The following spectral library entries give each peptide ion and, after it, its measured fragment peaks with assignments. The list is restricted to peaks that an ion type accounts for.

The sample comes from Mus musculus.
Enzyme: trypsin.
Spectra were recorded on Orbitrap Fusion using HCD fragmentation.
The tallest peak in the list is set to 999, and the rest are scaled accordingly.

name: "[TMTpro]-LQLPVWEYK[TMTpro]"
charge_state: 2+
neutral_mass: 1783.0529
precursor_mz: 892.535
moz: [136.076, 159.092, 305.215, 390.305, 418.300, 451.322, 512.251, 518.363, 546.359, 614.385, 631.449, 659.444, 743.428, 855.565, 929.508, 1028.570, 1041.644, 1125.629, 1170.687, 1238.714]
height: [76, 110, 370, 293, 664, 645, 112, 94, 999, 348, 179, 741, 200, 323, 423, 111, 105, 969, 82, 211]
ion: ["Y immonium", "W immonium", "cleaved tag", "a1", "b1", "y1", "int(PVWE)", "a2", "b2", "y2", "a3", "b3", "y3", "b5", "y4", "y5", "b6", "y6", "b7", "y7"]
Match confidence: 0.99

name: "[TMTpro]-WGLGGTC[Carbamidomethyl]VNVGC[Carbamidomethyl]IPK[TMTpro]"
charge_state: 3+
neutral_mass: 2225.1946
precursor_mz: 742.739
moz: [274.691, 305.216, 451.322, 548.375, 661.401, 718.419, 775.445, 876.495, 878.511, 1036.521, 1135.593, 1249.639]
height: [140, 176, 997, 999, 193, 117, 109, 127, 116, 459, 115, 116]
ion: ["y2²⁺", "cleaved tag", "y1", "y2", "b3", "b4", "b5", "b6", "y5", "b7", "b8", "b9"]
Match confidence: 0.99

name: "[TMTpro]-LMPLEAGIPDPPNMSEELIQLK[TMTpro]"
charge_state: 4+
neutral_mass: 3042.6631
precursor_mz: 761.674
moz: [102.055, 211.146, 212.104, 340.189, 418.302, 451.323, 549.343, 564.408, 692.468, 759.481, 805.549, 851.977, 888.523, 1016.583, 1263.764]
height: [120, 146, 113, 188, 343, 999, 689, 452, 263, 272, 158, 441, 129, 599, 110]
ion: ["E immonium", "int(PL)", "int(PN)", "int(PLE)", "b1", "y1", "b2", "y2", "y3", "b4", "y4", "y12²⁺", "b5", "b7", "y8"]
Match confidence: 0.99